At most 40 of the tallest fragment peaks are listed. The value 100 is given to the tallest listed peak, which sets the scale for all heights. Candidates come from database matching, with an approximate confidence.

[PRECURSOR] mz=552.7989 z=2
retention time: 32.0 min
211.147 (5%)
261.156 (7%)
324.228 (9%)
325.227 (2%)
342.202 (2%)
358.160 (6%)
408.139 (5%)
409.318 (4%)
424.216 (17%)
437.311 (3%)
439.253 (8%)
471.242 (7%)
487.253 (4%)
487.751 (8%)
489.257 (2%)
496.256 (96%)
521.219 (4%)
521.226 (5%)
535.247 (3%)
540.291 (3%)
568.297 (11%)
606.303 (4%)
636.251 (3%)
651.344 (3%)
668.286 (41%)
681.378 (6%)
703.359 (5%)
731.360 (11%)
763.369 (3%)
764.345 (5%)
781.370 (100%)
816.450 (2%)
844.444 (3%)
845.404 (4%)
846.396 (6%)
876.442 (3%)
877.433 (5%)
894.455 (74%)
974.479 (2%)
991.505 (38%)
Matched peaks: 211.147 is b2, 261.156 is y2, 324.228 is b3, 342.202 is internal LLD, 358.160 is internal LDE, 408.139 is internal DEY, 409.318 is a4, 424.216 is y3, 437.311 is b4, 439.253 is internal PLLD, 471.242 is internal LLDE, 487.253 is y8-H2O 2+, 496.256 is y8 2+, 521.226 is internal LDEY, 535.247 is y4-H2O, 568.297 is internal PLLDE, 668.286 is y5, 681.378 is b6, 731.360 is internal PLLDEY, 764.345 is y6-NH3, 781.370 is y6, 816.450 is a7, 844.444 is b7, 876.442 is y7-H2O, 877.433 is y7-NH3, 894.455 is y7, 974.479 is y8-NH3, 991.505 is y8
Call: LPLLDEYNK, very strong
Molecular formula: C51H81N11O16
Theoretical neutral mass: 1103.5863 Da
Precursor mass error: -2.7 ppm
Matched intensity: 91%
Bond coverage: 6 of 8
Neutral mass: 1103.583 Da
Residues whose order the peaks leave open: D5-E6, N8-K9

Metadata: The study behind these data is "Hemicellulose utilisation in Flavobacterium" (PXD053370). Material from Flavobacterium sp. F52 was analysed. Conditions of this sample: material: whole cells; medium: minimal A medium with glucose. Protease for the digest: trypsin. The data come from Orbitrap Fusion.